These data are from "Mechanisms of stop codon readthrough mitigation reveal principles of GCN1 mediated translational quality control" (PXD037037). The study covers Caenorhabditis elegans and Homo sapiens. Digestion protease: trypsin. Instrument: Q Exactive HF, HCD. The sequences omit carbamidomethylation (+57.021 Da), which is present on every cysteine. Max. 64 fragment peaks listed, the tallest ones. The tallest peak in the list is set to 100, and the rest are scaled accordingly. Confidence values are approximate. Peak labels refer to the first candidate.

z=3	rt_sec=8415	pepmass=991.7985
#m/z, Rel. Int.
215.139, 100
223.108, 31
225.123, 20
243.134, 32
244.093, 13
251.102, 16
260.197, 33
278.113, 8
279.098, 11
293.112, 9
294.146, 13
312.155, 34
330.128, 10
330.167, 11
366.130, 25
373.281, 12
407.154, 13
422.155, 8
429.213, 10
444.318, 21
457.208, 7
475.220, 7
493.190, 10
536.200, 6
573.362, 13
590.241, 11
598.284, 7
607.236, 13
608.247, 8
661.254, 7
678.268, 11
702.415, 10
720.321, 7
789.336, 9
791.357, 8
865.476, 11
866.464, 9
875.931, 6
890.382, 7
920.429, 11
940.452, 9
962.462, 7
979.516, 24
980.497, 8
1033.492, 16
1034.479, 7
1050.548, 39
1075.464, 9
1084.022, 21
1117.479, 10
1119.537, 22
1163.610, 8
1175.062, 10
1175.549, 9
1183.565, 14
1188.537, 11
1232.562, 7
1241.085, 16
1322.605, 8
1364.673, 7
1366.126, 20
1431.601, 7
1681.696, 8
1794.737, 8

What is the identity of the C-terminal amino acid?
That is lysine (K).

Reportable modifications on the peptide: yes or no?
No, there is none to report.

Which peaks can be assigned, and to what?
a2 (215.14), SY-CO internal (223.11), b2-H2O (225.12), b2 (243.13), DQ internal (244.09), SY internal (251.10), y2 (260.20), NY internal (278.11), YD internal (279.10), YE internal (293.11), b3-H2O (312.16), EEA internal (330.13), b3 (330.17), SYD internal (366.13), y3 (373.28), YDQ internal (407.15), YEE internal (422.16), y4 (444.32), b4-H2O (475.22), YEEA internal (493.19), NYEE internal (536.20), y5 (573.36), b5-H2O (590.24), b5 (608.25), y6 (702.42), b7-H2O (789.34), y7 (865.48), y15 2+ (875.93), b8-H2O (890.38), y16 2+ (940.45), y8 (979.52), y17 2+ (1033.49), y9 (1050.55), y18 2+ (1084.02), y19 2+ (1119.54), y10 (1163.61), y20-NH3 2+ (1175.06), y20 2+ (1183.57), y21-NH3 2+ (1232.56), y21 2+ (1241.09), y22 2+ (1322.61), y23 2+ (1366.13)

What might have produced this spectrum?
ELSYDQATWERDDSNIANYEEAIIK (99%)